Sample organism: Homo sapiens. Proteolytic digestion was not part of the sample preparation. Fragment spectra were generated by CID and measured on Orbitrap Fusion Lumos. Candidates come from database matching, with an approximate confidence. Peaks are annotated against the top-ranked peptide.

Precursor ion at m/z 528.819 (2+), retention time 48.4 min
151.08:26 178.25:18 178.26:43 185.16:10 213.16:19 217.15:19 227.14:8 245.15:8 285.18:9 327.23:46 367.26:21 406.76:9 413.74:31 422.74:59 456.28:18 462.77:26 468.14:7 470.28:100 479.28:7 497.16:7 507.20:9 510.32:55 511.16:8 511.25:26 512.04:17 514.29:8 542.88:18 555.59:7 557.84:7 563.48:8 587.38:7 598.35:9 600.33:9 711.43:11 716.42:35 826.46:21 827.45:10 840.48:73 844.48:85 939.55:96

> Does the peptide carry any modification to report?
The answer is no.

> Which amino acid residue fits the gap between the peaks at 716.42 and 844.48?
It works out to 128.06, which fits glutamine (Q) (residue mass 128.06).

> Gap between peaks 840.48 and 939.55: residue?
The gap comes to 99.07. The residue that fits is valine (V), residue mass 99.07.

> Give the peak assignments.
217.15: y2, 587.38: y5, 716.42: y6, 844.48: y7, 422.74: y7++, 479.28: y8++, 213.16: b2, 598.35: b5, 711.43: b6, 840.48: b7, 939.55: b8, 470.28: b8++, 826.46: y7-H2O, 827.45: y7-NH3, 413.74: y7-H2O++, 185.16: a2

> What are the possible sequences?
VLQEKIEVV
Estimated confidence: secure, 99%
Runners-up: none found

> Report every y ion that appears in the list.
y2, y5, y6, y7 and y8.